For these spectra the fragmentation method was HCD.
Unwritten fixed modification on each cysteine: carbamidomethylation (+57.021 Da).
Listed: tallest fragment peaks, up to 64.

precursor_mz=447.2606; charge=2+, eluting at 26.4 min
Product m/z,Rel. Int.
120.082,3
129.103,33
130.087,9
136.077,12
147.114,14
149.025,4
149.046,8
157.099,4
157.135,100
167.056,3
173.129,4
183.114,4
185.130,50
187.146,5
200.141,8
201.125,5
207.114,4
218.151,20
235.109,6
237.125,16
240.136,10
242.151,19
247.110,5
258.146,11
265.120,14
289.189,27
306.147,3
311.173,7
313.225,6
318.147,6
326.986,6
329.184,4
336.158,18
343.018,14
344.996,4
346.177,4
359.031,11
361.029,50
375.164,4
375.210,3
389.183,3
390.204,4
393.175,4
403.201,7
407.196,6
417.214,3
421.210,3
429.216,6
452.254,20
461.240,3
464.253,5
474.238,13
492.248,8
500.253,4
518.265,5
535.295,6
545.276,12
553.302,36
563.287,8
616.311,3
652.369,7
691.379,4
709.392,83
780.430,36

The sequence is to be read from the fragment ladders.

The 2+ precursor at m/z 447.2606 corresponds to a neutral mass of 892.507 Da.

y series | from C-terminus | start H2O + H+ (19.018):
y1 147.114: +128.096 = K
y2 218.151: +71.037 = A
y3 289.189: +71.038 = A
y4 452.254: +163.065 = Y
y5 553.302: +101.048 = T
y6 652.369: +99.067 = V
y7 709.392: +57.023 = G
y8 780.430: +71.038 = A
Delta mass, final y ion to intact peptide (MH+): 113.08 = L/I

The b series goes from the N-terminus, and its starting value is a proton (1.007):
b2 185.130: +184.123 = a gap, perhaps A + L/I
b3 242.151: +57.021 = G

So the match is LAGVTYAAK, and its mass works out to 892.502 Da. Caveat: nothing in these steps tells L from I.

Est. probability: 0.99
Ions assigned:
* 129.103 = y1-H2O
* 130.087 = y1-NH3
* 136.077 = imm(Y)
* 147.114 = y1
* 157.099 = int. GV
* 157.135 = a2
* 185.130 = b2
* 200.141 = y2-H2O
* 201.125 = y2-NH3
* 207.114 = int. YA-CO
* 218.151 = y2
* 235.109 = int. YA
* 237.125 = int. TY-CO
* 240.136 = int. GVT-H2O
* 242.151 = b3
* 247.110 = int. TY-H2O
* 258.146 = int. GVT
* 265.120 = int. TY
* 289.189 = y3
* 306.147 = int. YAA
* 318.147 = int. TYA-H2O
* 329.184 = int. AGVT
* 336.158 = int. TYA
* 407.196 = int. TYAA
* 421.210 = int. GVTY
* 452.254 = y4
* 535.295 = y5-H2O
* 553.302 = y5
* 652.369 = y6
* 691.379 = y7-H2O
* 709.392 = y7
* 780.430 = y8